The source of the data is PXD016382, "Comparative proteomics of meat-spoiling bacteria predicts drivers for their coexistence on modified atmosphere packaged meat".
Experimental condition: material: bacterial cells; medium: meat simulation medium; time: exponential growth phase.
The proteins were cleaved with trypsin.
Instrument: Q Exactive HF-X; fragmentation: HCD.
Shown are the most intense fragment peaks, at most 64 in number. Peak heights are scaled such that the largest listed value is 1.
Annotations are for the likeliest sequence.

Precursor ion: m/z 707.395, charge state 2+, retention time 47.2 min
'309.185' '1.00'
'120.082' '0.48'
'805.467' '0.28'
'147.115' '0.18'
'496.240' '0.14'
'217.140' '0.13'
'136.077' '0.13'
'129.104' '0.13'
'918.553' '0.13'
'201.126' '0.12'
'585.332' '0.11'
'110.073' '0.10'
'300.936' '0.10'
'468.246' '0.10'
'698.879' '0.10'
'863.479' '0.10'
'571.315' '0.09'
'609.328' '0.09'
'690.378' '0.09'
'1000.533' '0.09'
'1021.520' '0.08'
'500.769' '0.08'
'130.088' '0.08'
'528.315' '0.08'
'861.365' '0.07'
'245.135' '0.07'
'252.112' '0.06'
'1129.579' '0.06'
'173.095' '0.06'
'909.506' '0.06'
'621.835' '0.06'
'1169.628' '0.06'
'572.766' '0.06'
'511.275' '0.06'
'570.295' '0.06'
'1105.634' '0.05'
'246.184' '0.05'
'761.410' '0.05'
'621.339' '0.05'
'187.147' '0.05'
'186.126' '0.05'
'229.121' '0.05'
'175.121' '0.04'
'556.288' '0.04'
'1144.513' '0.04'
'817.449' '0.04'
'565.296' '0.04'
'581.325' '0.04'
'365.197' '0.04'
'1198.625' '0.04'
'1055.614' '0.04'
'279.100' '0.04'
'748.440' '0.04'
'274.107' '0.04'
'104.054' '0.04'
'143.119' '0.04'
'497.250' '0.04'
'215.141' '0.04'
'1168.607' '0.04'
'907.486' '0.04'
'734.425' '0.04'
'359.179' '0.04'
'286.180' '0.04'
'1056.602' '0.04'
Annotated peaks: immonium F (120.082), y7 (805.467), y1 (147.115), b4 (496.240), a2 (217.140), y1-H2O (129.104), y8 (918.553), y10^2 (585.332), immonium H (110.073), a4 (468.246), precursor-NH3^2 (698.879), b5 (609.328), y1-NH3 (130.088), y9^2 (528.315), b2 (245.135), internal NH (252.112), b9^2 (511.275), y2 (246.184), y5 (621.339), internal INH (365.197), y9 (1055.614), immonium M (104.054), b10 (1168.607), b8 (907.486), y6 (734.425), b3 (359.179)
Candidates, best first:
1) MINHIALNNFVK (99%)
Bond coverage: 10 of 11 | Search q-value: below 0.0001 | Stretches of unproven order: M1-I2
Probably mixed in: TAIEHDELLAFR [z=2] - b2 (173.095), y1 (175.121), b3 (286.180), y6 (748.440), y8 (1000.533), y9 (1129.579)